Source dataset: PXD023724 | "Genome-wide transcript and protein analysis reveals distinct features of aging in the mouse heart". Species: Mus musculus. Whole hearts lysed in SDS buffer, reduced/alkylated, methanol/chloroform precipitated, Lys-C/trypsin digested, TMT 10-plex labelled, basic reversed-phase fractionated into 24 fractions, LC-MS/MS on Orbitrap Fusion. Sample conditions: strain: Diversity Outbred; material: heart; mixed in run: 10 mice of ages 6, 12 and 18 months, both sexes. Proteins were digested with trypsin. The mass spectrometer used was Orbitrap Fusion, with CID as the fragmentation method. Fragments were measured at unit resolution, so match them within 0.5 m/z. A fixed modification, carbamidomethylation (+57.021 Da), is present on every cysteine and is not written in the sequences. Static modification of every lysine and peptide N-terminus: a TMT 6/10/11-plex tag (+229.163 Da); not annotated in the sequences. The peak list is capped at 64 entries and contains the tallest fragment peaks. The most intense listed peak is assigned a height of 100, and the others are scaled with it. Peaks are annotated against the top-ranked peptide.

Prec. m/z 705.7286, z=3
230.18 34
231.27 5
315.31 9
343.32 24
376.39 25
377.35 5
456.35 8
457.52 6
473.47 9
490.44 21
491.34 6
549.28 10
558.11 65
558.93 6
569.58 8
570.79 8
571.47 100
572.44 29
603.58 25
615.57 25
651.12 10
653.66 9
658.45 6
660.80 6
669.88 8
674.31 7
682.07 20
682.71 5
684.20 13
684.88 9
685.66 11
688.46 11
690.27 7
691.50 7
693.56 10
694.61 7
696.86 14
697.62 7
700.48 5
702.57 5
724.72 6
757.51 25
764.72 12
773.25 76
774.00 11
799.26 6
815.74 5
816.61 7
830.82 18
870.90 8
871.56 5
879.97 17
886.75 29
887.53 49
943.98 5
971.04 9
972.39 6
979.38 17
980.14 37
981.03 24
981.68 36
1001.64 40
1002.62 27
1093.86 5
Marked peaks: nothing assigned
Peptide: unassigned